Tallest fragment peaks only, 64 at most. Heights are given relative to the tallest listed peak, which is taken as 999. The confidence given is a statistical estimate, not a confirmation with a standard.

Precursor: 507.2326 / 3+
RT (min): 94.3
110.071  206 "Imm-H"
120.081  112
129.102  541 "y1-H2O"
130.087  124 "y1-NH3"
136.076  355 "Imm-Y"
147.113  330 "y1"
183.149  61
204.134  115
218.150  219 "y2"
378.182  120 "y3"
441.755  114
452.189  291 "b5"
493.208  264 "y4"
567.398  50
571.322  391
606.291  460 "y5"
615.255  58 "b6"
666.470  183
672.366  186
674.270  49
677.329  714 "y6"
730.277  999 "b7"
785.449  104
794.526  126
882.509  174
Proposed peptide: HADAGYDIAIDC[Carbamidomethyl]AK
How sure: 99%
Also possible: n/a
Elemental formula: C64H98N18O23S; Calculated mass: 1518.6773 Da; Error: -0.9 ppm; Protein: Urocanate hydratase (hutU, Q88CZ6); Organism: Pseudomonas putida; Order not shown by the fragments: H1-G5

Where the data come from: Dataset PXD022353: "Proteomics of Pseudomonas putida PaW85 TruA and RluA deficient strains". The sample under study is from Pseudomonas putida KT2440. Experimental condition: strain: PaW85 (KT2440 isogenic); material: whole cells; genotype: rluA deletion; medium: M9 glucose + casamino acids; time: mid-log phase. Proteolysis: trypsin. The spectra were recorded on LTQ Orbitrap XL.